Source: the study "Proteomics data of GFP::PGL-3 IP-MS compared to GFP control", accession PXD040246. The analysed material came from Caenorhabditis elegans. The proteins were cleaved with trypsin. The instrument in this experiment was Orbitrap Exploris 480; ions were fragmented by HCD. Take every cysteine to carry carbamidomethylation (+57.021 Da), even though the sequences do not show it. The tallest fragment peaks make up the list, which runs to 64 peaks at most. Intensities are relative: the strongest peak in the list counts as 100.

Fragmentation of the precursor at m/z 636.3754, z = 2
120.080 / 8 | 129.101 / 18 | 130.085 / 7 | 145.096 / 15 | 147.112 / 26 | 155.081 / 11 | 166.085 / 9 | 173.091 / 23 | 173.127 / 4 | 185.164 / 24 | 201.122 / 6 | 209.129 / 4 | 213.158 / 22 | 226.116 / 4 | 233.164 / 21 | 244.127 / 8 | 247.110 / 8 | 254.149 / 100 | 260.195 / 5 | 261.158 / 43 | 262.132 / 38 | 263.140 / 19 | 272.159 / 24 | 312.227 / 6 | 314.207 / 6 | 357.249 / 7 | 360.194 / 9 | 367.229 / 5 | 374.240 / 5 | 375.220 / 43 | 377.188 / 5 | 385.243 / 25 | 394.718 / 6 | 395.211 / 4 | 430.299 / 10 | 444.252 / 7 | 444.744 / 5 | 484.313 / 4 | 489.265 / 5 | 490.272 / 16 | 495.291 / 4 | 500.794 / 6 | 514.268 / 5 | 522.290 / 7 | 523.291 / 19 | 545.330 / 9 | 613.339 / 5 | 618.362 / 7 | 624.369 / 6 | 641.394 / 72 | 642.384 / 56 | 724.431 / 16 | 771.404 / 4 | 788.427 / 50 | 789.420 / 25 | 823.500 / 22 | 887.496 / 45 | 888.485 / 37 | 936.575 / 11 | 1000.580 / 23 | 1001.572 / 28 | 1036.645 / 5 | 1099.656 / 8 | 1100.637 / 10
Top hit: ATVLVM[Oxidation]PNGLLK (very high, 99%)
Modified residues: oxidation on M6; Molecular formula: C57H102N14O16S; Intensity explained: 58%; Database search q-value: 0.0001; Source protein: Peptidase M24 domain-containing protein (CELE_W08E12.7, Q9N5B3); Precursor neutral mass: 1270.736 Da
Interpreted peaks: y1 147.11; y2 260.20; y4 430.30; y6 641.39; y7 788.43; y7 2+ 394.72; y8 887.50; y8 2+ 444.25; y9 1000.58; y9 2+ 500.79; y10 1099.66; b2 173.09; b3 272.16; b4 385.24; b5 484.31; y1-H2O 129.10; y1-NH3 130.09; y6-NH3 624.37; y7-CH4SO 724.43; y7-NH3 771.40; y8-CH4SO 823.50; b2-H2O 155.08; b3-H2O 254.15; b4-H2O 367.23; b6-H2O 613.34; a2 145.10; a4 357.25; int TV-CO 173.13; int VL-CO 185.16; int TV 201.12; int VL 213.16; int VM[Oxidation] 247.11; int VLV 312.23; int TVL 314.21; int LVM[Oxidation] 360.19; int PNGLL 495.29